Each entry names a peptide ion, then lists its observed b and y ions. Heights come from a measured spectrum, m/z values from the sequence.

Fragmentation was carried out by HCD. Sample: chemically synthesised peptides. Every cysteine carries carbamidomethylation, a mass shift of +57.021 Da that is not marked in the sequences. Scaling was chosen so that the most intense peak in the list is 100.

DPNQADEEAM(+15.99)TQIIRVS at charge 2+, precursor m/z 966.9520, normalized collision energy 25
361.219 100 y3
455.188 76 b4
914.431 74 b16^2
526.226 73 b5
474.303 63 y4
864.896 49 b15^2
1034.566 48 y9
587.388 44 y5
909.439 38 y16^2
816.494 37 y7
1407.678 37 y12
899.338 36 b8
1163.609 32 y10
963.529 31 y8
1478.716 30 y13
770.295 29 b7
641.253 28 b6
715.446 25 y6
327.130 24 b3
1292.651 24 y11
970.375 23 b9
860.912 21 y15^2
803.891 14 y14^2
213.087 13 b2
1117.410 12 b10
1218.458 6 b11

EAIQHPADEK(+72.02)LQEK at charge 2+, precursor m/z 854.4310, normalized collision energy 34
1129.573 100 y9
579.289 23 b5
201.087 21 b2
1266.632 20 y10
517.298 14 y4
633.820 13 y10^2
1191.564 12 b10
1032.521 12 y8
314.171 12 b3
147.113 11 y1
276.155 10 y2
404.214 9 y3
991.448 9 b9
846.457 9 y6
961.484 9 y7
1304.648 8 b11
565.290 8 y9^2
717.414 7 y5
442.230 7 b4
1432.707 4 b12
862.405 4 b8
596.286 3 b10^2
754.391 2 y12^2
697.849 2 y11^2
1394.691 2 y11
789.910 2 y13^2
676.341 2 b6
1561.749 2 b13
747.378 1 b7

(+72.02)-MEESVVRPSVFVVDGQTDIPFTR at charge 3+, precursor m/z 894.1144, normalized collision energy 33
520.288 100 y4
1034.526 65 y9
175.119 61 y1
1149.553 59 y10
633.372 55 y5
849.446 46 y7
1248.622 34 y11
748.399 26 y6
977.505 14 y8
1347.690 13 y12
967.510 10 y17^2
1239.137 9 y22^2
1174.616 7 y21^2

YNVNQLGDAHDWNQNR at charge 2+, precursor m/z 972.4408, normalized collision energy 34
175.119 100 y1
278.114 93 b2
1212.514 84 y10
1040.466 77 y8
717.343 73 y5
1325.598 47 y11
832.370 47 y6
969.429 33 y7
377.182 28 b3

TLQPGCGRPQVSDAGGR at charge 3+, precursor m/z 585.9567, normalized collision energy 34
707.336 100 y14^2
360.199 16 y4
771.366 13 y15^2
658.810 11 y13^2
762.865 11 b15^2
215.139 9 b2
550.284 7 y11^2
698.836 7 b13^2
886.438 6 y9
175.119 4 y1
343.198 3 b3
562.258 3 y6
630.299 3 y12^2
661.326 2 y7
443.723 1 y9^2
475.226 1 y5

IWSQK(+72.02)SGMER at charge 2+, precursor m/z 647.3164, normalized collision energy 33
994.462 100 y8
579.255 23 y5
779.372 20 y6
907.430 14 y7
300.171 13 b2
1180.542 11 y9
175.119 10 y1
492.223 8 y4
590.774 2 y9^2
304.162 2 y2
454.219 1 y7^2

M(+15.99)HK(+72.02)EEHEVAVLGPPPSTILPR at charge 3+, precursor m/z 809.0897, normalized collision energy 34
880.525 100 y8
440.766 47 y8^2
783.472 33 y7
392.240 10 y7^2
686.420 8 y6
272.172 8 y2
175.119 7 y1
599.388 4 y5
1545.737 3 b13
385.256 3 y3
498.340 2 y4
639.793 1 b10^2
300.197 1 y5^2

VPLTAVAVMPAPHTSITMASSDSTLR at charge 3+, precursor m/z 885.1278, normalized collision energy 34
197.128 100 b2
886.436 96 y17^2
175.119 95 y1
1068.499 94 y10
802.391 82 y15^2
1771.864 76 y17
1268.615 68 y12
482.297 66 b5
1369.663 63 y13
951.956 53 y18^2
1037.009 50 y20^2
1603.774 48 y15
476.283 45 y4
652.403 39 b7
967.451 34 y9
1086.543 33 y21^2
836.411 28 y8
1122.062 25 y22^2
1506.722 22 y14
753.865 21 y14^2
310.213 19 b3
288.203 19 y2
1181.583 18 y11
751.471 18 b8
1001.490 17 y19^2
411.260 16 b4
765.374 15 y7
581.366 12 b6
1674.812 12 y16